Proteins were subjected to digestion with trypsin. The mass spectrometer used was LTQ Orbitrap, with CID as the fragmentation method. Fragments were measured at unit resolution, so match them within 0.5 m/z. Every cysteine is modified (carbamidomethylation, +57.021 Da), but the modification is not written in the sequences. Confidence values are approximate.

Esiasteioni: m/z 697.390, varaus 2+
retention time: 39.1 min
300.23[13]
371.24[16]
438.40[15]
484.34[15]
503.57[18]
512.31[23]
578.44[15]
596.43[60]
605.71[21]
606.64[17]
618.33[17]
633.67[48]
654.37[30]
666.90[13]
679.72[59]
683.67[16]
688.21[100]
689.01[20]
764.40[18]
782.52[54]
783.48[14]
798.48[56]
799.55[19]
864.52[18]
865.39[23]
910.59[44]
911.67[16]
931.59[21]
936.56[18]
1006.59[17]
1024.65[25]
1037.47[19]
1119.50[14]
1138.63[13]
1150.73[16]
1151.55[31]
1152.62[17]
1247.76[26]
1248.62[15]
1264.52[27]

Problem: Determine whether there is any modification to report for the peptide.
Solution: No, none.

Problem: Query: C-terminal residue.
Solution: K, that is, lysine.

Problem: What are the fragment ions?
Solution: 688.21 = precursor-H2O++ | 596.43 = y5 | 798.48 = b8 | 782.52 = y7 | 910.59 = y8 | 1247.76 = b12 | 512.31 = y9++ | 605.71 = y11++ | 799.55 = b8 M+1 | 503.57 = y9-H2O++ | 764.40 = y7-H2O | 1006.59 = y9-NH3 | 911.67 = y8 M+1 | 371.24 = b4 | 578.44 = y5-H2O | 1248.62 = b12 M+1 | 484.34 = b5 | 438.40 = y3 | 1119.50 = b11 | 783.48 = y7 M+1 | 1138.63 = y10

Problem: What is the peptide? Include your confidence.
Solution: ALADIKADGTYKK
Match confidence: secure
Other candidates: n/a